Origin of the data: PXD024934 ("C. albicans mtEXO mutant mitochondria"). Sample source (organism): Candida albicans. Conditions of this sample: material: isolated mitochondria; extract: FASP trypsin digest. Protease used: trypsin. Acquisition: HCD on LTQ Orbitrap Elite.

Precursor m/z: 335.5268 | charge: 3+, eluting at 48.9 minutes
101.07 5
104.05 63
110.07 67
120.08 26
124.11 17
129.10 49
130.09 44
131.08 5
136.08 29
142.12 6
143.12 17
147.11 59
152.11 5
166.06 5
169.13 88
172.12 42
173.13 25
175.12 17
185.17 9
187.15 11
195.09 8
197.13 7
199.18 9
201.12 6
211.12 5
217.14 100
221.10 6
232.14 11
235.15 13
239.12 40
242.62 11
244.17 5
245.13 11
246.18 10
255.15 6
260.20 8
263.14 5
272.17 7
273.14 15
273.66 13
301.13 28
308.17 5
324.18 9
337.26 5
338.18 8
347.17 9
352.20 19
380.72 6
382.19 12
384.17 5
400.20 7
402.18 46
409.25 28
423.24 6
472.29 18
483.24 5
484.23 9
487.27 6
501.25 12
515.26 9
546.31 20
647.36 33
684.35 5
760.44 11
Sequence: LMLTHYVK
Est. probability: 99%
Modified residues: none
Calculated mass: 1003.5525 Da
Error: +6.1 ppm
Intensity explained: 64%
From protein: enoyl-[acyl-carrier-protein] reductase (ETR1, A0A1D8PIW1)
Residues whose order the peaks leave open: L1-M2
Ion assignments: 104.05 (imm. M) | 110.07 (imm. H) | 129.10 (y1-H2O) | 130.09 (y1-NH3) | 136.08 (imm. Y) | 147.11 (y1) | 211.12 (int(TH-CO)) | 217.14 (a2) | 221.10 (int(TH-H2O)) | 235.15 (int(YV-CO)) | 239.12 (int(TH)) | 245.13 (b2) | 246.18 (y2) | 263.14 (int(YV)) | 273.14 (int(HY-CO)) | 273.66 (y4²⁺) | 301.13 (int(HY)) | 324.18 (y5²⁺) | 352.20 (int(LTH)) | 380.72 (y6²⁺) | 384.17 (int(THY-H2O)) | 400.20 (int(HYV)) | 402.18 (int(THY)) | 409.25 (y3) | 483.24 (int(MLTH)) | 501.25 (int(THYV)) | 515.26 (int(LTHY)) | 546.31 (y4) | 647.36 (y5) | 760.44 (y6)